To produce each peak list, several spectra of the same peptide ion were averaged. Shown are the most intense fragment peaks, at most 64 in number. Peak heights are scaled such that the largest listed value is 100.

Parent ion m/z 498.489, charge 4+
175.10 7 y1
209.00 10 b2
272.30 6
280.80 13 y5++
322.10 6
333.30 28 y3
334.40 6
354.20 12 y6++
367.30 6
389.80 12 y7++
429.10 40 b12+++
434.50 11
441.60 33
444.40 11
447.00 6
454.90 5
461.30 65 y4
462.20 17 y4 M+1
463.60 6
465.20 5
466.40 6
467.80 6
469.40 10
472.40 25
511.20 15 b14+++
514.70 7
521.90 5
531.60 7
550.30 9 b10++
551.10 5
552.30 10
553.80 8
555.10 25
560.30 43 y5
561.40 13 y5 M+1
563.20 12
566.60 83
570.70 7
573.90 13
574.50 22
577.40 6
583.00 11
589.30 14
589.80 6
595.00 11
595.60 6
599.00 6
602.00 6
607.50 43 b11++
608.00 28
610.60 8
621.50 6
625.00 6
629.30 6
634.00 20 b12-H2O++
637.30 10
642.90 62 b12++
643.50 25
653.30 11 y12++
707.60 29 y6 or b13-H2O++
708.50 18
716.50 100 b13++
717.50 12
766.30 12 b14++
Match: AHPM[+15.9949]HPQNVANAM[+15.9949]VQSAR, probability 99%
Theoretical neutral mass: 1989.9261 Da | Intensity explained: 51% | Taxon: Schizosaccharomyces pombe | Order not shown by the fragments: A1-H2, P3-P6, Q7-A10, S16-A17

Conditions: Sample organism: Schizosaccharomyces pombe. Precursor fragmentation: CID. Low-resolution MS/MS; allow 0.5 m/z on fragment masses.